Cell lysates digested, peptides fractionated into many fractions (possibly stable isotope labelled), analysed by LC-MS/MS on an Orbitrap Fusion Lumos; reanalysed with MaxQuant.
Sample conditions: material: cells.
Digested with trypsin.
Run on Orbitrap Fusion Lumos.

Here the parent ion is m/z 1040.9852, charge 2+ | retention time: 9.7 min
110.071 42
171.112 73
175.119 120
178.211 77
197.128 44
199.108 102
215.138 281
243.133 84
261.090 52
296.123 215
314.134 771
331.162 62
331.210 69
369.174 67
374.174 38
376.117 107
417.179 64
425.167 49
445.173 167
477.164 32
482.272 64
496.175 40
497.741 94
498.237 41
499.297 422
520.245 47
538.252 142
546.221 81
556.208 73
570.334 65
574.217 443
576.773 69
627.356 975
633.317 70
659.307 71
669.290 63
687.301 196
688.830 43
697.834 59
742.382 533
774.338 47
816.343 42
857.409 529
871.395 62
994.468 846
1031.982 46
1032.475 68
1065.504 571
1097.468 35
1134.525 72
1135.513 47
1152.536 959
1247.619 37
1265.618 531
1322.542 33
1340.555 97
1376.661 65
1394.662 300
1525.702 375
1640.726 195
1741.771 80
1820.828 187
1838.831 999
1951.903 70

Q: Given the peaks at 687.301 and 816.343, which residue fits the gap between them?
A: It works out to 129.042, which fits glutamate (E) (residue mass 129.043).

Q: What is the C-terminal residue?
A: Residue: arginine (R).

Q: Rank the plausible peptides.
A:
* ELPTDMELSAHDDGAPAGVR - firm, 99%

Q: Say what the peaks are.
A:
175.119  y1
331.210  y3
499.297  y5
570.334  y6
627.356  y7
742.382  y8
857.409  y9
994.468  y10
497.741  y10++
1065.504  y11
1152.536  y12
576.773  y12++
1265.618  y13
633.317  y13++
1394.662  y14
697.834  y14++
1525.702  y15
1640.726  y16
1741.771  y17
871.395  y17++
1838.831  y18
1951.903  y19
243.133  b2
687.301  b6
816.343  b7
482.272  y5-NH3
1134.525  y12-H2O
1135.513  y12-NH3
1247.619  y13-H2O
1376.661  y14-H2O
688.830  y14-H2O++
1820.828  y18-H2O
538.252  b5-H2O
669.290  b6-H2O
215.138  a2
659.307  a6
1031.982  p-H2O++
1032.475  p-NH3++
171.112  internal PT-CO
199.108  internal PT
261.090  internal ME
296.123  internal PTD-H2O
314.134  internal PTD
374.174  internal MEL
376.117  internal DME
445.173  internal PTDM
477.164  internal TDME
574.217  internal PTDME
110.071  immonium H

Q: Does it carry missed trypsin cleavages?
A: Count: 0.

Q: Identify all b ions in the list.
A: b2, b6 and b7.

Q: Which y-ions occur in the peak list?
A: y1, y3, y5, y6, y7, y8, y9, y10, y11, y12, y13, y14, y15, y16, y17, y18 and y19.